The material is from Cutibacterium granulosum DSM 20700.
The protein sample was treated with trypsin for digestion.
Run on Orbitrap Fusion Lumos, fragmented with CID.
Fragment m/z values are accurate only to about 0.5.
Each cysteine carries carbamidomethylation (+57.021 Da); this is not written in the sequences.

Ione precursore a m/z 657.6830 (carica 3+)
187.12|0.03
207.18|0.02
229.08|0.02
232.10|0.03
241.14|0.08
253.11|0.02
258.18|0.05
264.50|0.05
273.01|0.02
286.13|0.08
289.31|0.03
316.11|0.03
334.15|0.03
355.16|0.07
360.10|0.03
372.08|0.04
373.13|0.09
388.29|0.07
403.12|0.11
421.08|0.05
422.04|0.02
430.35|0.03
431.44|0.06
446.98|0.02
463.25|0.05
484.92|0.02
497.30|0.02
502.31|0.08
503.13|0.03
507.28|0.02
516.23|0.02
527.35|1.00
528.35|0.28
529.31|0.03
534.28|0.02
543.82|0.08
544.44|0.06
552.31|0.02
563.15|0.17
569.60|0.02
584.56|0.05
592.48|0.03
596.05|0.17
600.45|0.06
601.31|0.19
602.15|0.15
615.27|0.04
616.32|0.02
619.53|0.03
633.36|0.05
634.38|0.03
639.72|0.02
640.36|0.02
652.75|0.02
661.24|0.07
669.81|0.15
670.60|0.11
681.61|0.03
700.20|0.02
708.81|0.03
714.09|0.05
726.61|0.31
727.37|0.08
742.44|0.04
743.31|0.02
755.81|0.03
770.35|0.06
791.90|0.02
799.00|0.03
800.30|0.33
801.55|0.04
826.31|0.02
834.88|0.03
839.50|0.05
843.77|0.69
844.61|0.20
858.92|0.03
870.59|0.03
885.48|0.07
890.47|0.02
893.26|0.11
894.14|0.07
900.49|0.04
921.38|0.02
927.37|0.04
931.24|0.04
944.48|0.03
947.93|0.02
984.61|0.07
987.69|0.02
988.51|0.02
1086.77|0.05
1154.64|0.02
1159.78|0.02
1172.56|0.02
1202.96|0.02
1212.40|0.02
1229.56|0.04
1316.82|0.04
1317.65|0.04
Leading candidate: DAVSFLHDVSTGSKPVVGR (confident)
Chemical formula: C86H139N25O28
Calculated monoisotopic mass: 1970.0221 Da
Precursor error: +2.6 ppm
Matched intensity: 55%
Bond coverage: 14 of 18
Measured neutral mass: 1970.027 Da
Peptide ends: one end was not made by the enzyme
Order taken from the database: D1-A2, S13-K14, G18-R19
Peak annotations: 187.12 b2, 232.10 y2, 258.18 a3, 286.13 b3, 373.13 b4, 430.35 y4, 527.35 y5, 528.35 y5 M+1, 596.05 y17+++, 601.31 y12++, 633.36 b6, 634.38 b6 M+1, 669.81 y13++, 726.61 y14++, 770.35 b7, 800.30 y15++, 843.77 y16++, 885.48 b8, 893.26 y17++, 900.49 y9, 984.61 b9, 987.69 y10, 1086.77 y11, 1172.56 b11, 1229.56 b12